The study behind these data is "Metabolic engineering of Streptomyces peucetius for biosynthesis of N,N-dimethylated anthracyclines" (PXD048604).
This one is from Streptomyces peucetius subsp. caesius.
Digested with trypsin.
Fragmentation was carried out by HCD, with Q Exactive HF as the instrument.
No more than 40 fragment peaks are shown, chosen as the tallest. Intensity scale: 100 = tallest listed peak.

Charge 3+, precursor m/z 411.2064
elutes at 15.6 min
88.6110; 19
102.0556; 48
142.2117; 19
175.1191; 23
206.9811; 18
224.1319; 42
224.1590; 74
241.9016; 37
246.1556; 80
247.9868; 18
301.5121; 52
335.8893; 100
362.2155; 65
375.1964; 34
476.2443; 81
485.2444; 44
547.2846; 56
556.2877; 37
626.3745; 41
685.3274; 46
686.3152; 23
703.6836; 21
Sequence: AGRAEAEATEAR
Confidence: confident
Modified residues: none; Precursor mass error: +1.7 ppm; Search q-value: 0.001; Observed mass: 1230.597 Da; Order not shown by the fragments: A1-E5
Fragment annotation: y4 (476.2443), y2 (246.1556), y5 (547.2846), E immonium (102.0556), b7 (685.3274), b5 (485.2444), b6 (556.2877), y3 (375.1964), y1 (175.1191)